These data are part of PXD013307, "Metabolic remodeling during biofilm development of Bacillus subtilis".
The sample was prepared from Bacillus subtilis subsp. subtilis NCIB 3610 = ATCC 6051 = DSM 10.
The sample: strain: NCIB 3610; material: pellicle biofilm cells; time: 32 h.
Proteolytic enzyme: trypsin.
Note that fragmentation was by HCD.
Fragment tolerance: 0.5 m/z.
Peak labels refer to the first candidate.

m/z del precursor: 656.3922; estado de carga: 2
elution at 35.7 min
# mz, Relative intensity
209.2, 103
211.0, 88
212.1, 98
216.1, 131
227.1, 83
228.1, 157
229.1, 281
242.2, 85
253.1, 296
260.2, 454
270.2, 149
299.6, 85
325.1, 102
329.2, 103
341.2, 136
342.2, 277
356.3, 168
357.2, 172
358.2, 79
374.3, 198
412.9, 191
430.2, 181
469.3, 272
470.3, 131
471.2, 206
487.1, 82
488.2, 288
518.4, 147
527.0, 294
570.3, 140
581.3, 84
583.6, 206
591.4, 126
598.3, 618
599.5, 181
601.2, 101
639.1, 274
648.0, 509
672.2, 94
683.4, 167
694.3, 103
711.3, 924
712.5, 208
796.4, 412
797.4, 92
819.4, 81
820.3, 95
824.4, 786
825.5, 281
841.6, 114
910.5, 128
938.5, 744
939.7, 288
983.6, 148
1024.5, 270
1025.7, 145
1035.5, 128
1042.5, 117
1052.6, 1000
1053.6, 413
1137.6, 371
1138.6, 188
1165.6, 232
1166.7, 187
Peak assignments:
- b9+, 1052.6
- b6+, 711.3
- b7+, 824.4
- b8+, 938.5
- b5+, 598.3
- y2+, 260.2
- b9+ 13C, 1053.6
- b2-NH3+, 253.1
- y4+, 488.2
- b8+ 13C, 939.7
- b7+ 13C, 825.5
- b4+, 469.3
- y9-H2O+ or a9+, 1024.5
- b10+, 1165.6
- b6+ 13C, 712.5
- y4-NH3+, 471.2
- y3+, 374.3
- b10+ 13C, 1166.7
- y3-H2O+ or b6++, 356.3
- b2+, 270.2
- b3+, 341.2
- b9-NH3+, 1035.5
- y9+, 1042.5
- b6-NH3+, 694.3
- y5+, 601.2
- a2+ or y2-H2O+, 242.2
- b5-NH3+, 581.3
Shortlist:
1) IRAQELINNLK, probability 99%
Modifications: none; Monoisotopic mass: 1310.7670 Da; Precursor mass error: +2.1 ppm; Cleavages seen: 9 of 10; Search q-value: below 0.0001; Protein's organism: Bacillus subtilis; Order not fixed by the main ion series: I1-R2